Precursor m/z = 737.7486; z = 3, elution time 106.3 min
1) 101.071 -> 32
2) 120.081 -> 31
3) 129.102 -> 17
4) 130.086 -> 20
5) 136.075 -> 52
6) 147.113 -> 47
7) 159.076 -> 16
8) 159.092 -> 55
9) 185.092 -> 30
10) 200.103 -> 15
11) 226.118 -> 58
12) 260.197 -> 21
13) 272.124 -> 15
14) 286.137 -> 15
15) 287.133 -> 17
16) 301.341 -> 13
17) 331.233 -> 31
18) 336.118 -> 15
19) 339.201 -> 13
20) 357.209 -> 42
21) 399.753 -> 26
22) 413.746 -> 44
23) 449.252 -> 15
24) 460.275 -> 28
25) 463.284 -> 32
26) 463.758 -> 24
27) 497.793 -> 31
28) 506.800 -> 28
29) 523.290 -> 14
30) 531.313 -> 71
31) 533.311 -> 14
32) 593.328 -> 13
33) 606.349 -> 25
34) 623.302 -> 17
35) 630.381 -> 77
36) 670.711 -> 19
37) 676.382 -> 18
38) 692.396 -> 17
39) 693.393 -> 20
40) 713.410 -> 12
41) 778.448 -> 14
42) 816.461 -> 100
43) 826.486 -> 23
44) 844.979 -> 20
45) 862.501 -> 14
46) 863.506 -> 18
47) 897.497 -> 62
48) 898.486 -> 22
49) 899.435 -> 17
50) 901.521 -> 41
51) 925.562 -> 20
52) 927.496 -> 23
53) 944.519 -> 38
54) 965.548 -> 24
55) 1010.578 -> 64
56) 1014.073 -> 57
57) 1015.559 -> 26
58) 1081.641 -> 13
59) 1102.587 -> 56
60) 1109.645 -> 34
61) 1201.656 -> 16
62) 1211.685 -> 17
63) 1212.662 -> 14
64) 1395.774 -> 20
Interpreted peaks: 101.071 Imm-Q; 120.081 Imm-F; 129.102 y1-H2O+; 130.086 y1-NH3+; 147.113 y1+; 159.076 internal SA; 159.092 Imm-W; 185.092 b2+; 200.103 internal AQ; 226.118 internal PQ; 260.197 y2+; 272.124 internal AEA; 287.133 internal SAQ; 331.233 y3+; 339.201 internal PQL; 449.252 b8++; 460.275 y4+; 463.758 y8-H2O++; 523.290 b5+; 531.313 y5+; 630.381 y6+; 676.382 y18+++; 693.393 y13++; 713.410 internal PQLFRA; 816.461 y7+; 844.979 y15++; 897.497 b8+; 901.521 y16++; 927.496 y8-NH3+; 944.519 y8+; 965.548 y17++; 1010.578 b9+; 1014.073 y18++; 1015.559 y9+; 1102.587 y10+; 1109.645 b10+; 1201.656 y11+; 1395.774 b13+
Top hit: [+42.0106]-AAPQLFRALVSAQWVAEALK
Probability: 99%
PTMs: acetylation on the N-terminus
Formula: C103H163N27O27
Monoisotopic mass: 2210.2212 Da
Error: +1.3 ppm
Neutral mass: 2210.224 Da
Probable second peptide in the scan: DPEAPIFQVADYGIVADLFK [z=3] - 593.328 y5+; 623.302 b6+; 692.396 y6+; 862.501 y8+

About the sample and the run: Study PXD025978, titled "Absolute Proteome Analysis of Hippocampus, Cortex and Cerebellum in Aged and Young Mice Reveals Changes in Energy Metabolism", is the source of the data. Biological source: Mus musculus. Experimental condition: strain: C57BL/10J; extract: SDS lysate, MED FASP LysC and trypsin digest. Proteins were digested with trypsin. Fragmentation by HCD; spectra measured on Q Exactive HF.